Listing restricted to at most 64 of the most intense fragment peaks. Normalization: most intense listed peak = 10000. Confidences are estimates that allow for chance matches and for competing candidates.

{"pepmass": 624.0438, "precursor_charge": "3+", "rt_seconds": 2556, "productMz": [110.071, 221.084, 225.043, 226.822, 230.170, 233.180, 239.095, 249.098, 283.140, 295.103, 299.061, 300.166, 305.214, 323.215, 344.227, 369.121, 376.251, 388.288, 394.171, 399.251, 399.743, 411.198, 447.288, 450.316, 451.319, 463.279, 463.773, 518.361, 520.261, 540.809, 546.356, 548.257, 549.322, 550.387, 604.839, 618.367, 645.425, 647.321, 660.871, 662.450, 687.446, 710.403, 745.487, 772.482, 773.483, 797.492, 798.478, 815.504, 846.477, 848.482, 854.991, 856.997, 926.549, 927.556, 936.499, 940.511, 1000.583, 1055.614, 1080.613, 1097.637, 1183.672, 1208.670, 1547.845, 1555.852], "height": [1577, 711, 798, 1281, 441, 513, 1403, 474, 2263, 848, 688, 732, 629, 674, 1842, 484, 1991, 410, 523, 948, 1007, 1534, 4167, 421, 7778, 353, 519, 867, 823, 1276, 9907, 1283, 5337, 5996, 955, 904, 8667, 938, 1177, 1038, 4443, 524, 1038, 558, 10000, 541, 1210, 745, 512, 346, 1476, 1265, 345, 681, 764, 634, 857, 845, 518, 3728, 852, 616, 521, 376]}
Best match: (+304.21)-AAVVQPGQQHVK(+304.21)
Estimated confidence: 0.99
Modifications: a TMTpro tag on the N-terminus and a TMTpro tag on K12 | Chemical formula: C71[13C]14H142N20[15N]4O22 | Mass error: +0.8 ppm | Neutral mass: 1869.110 Da | Residues whose order the peaks leave open: none
Peak annotations: 110.071 is immonium H, 283.140 is internal QPG, 305.214 is cleaved tag, 344.227 is y3^2+, 376.251 is b1, 399.743 is y4-NH3^2+, 411.198 is internal QPGQ, 447.288 is b2, 451.319 is y1, 463.773 is y5-NH3^2+, 518.361 is a3, 540.809 is y7-NH3^2+, 546.356 is b3, 548.257 is internal PGQQH, 549.322 is y7^2+, 550.387 is y2, 604.839 is y8-NH3^2+, 618.367 is precursor-NH3^3+, 645.425 is b4, 647.321 is internal PGQQHV, 660.871 is b10^2+, 687.446 is y3, 710.403 is b11^2+, 745.487 is a5, 773.483 is b5, 797.492 is y4-H2O, 798.478 is y4-NH3, 815.504 is y4, 927.556 is b7, 1000.583 is y6, 1055.614 is b8, 1080.613 is y7-NH3, 1097.637 is y7, 1183.672 is b9, 1208.670 is y8-NH3

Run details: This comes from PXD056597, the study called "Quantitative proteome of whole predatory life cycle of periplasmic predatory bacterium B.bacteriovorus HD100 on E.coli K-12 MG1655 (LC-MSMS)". Sample origin: Bdellovibrio bacteriovorus HD100. Sample details: strain: HD100 and K-12 MG1655; material: cell pellet; genotype: wild type; medium: Ca/HEPES buffer. Digestion protease: trypsin. These spectra were measured on Orbitrap Fusion Lumos.